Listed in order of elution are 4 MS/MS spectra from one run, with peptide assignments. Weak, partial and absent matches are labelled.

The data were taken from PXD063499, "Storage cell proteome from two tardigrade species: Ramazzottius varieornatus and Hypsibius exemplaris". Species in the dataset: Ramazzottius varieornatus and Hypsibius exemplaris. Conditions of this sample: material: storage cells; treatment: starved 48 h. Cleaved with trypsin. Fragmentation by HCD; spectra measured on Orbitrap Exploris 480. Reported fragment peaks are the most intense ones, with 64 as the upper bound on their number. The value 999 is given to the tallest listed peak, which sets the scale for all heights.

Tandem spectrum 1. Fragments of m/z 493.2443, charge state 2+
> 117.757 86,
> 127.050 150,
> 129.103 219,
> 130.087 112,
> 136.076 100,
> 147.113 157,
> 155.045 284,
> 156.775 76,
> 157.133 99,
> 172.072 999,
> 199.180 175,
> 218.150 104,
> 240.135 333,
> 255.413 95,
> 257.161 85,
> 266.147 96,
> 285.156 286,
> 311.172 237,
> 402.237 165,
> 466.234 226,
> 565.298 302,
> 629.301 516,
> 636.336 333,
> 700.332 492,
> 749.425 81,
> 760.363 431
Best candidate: GNLAYTM[Oxidation]AK via the M+1 peak
Confidence: 90%
Chemical formula: C42H69N11O14S | Bond coverage: 6 of 8 | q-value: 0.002 | Residues the ladder does not order: G1-N2, T6-M7
Fragment annotation: {"b2": 172.072, "y5": 629.301, "y6": 700.332, "y6-CH4SO": 636.336, "y5-CH4SO": 565.298, "b3": 285.156, "b2-NH3": 155.045, "y4": 466.234, "y1-H2O": 129.103, "y4-CH4SO": 402.237, "y1": 147.113, "y1-NH3": 130.087, "y2": 218.150, "immonium Y": 136.076, "a3": 257.161, "y7-CH4SO": 749.425}

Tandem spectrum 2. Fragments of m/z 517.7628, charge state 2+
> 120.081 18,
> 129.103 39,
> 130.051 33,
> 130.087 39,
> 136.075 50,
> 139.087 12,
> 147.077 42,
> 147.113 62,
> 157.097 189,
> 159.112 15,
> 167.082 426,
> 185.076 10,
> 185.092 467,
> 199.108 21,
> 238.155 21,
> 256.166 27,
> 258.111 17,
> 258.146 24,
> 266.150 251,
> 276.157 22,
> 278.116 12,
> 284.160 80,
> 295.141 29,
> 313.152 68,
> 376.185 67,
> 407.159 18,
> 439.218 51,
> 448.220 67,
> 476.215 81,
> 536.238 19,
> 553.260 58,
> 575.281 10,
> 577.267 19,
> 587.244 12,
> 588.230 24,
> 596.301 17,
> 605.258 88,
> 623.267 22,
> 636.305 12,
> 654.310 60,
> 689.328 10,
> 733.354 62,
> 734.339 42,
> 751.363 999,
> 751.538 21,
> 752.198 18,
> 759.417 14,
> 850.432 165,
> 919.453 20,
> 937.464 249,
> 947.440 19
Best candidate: PSVPTNYEK
Confidence: 99%
Chemical formula: C46H71N11O16 | Bond coverage: 8 of 8 | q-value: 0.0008 | Residues the ladder does not order: none
Fragment annotation: {"y6": 751.363, "b2": 185.092, "b2-H2O": 167.082, "b3-H2O": 266.150, "y8": 937.464, "a2": 157.097, "y7": 850.432, "int(PTNYE)": 605.258, "int(PTNY)": 476.215, "b3": 284.160, "int(PTN)": 313.152, "y6^2": 376.185, "y6-H2O": 733.354, "y1": 147.113, "y5": 654.310, "y4": 553.260, "y3": 439.218, "immonium Y": 136.075, "y6-NH3": 734.339, "y1-H2O": 129.103, "y1-NH3": 130.087, "int(PTN-H2O)": 295.141, "a3": 256.166, "y2-H2O": 258.146, "y2": 276.157, "int(PT)": 199.108, "y8-H2O": 919.453, "y4-NH3": 536.238, "int(NYE)": 407.159, "b6": 596.301, "int(NY)": 278.116, "y5-H2O": 636.305}

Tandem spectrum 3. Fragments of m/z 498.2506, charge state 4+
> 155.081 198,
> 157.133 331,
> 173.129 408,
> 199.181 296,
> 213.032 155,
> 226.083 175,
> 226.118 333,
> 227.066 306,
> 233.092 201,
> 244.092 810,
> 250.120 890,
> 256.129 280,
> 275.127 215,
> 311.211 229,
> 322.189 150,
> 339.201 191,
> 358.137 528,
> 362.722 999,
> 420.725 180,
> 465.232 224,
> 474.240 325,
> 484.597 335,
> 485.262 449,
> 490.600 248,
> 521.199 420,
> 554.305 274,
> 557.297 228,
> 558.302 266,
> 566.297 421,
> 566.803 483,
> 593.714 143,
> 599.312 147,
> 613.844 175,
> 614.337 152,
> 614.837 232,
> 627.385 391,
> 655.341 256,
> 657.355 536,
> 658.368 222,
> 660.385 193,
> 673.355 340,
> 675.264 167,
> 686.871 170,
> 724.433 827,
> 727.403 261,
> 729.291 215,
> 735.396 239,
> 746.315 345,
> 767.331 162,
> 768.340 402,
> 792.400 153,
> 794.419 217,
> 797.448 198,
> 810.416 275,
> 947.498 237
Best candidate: DQNYPGAIAIHH[Oxidation]PNVAEK
Confidence: 35%
Close rivals: DQNYPGAIAIHHP[Oxidation]NVAEK, 20%; DQNYPGAIAIH[Oxidation]HPNVAEK, 20%
Fragment annotation for the leading candidate: {"b2": 244.092, "y6": 657.355, "b3": 358.137, "y10^2+i": 566.803, "y10^2": 566.297, "b4": 521.199, "b7": 746.315, "int(PGA)": 226.118, "y8^2": 474.240, "b2-NH3": 227.066, "y7": 810.416, "y14^3": 490.600, "y14^2": 735.396, "y10-H2O^2": 557.297, "y8-H2O^2": 465.232, "y12^2": 658.368, "b7-NH3": 729.291, "int(PGAI)": 339.201, "y11-H2O^2": 613.844, "b2-H2O": 226.083, "y13^2": 686.871, "b6": 675.264, "y7-H2O": 792.400, "y11-NH3^2": 614.337, "int(AIH)": 322.189}

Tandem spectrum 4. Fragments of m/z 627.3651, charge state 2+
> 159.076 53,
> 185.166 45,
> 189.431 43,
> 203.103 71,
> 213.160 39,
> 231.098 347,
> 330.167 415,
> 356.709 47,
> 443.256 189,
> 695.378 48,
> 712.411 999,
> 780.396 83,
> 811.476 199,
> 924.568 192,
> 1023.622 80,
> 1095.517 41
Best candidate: TEVIVPAGNVRV
Confidence: 90%
Chemical formula: C55H96N16O17 | Bond coverage: 4 of 11 | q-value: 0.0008 | Residues the ladder does not order: T1-E2, P6-V12
Fragment annotation: {"y7": 712.411, "b3": 330.167, "b2": 231.098, "y8": 811.476, "y9": 924.568, "b4": 443.256, "y10": 1023.622, "a2": 203.103, "y7-NH3": 695.378, "y7^2": 356.709, "int(VI-CO)": 185.166, "int(VI)": 213.160}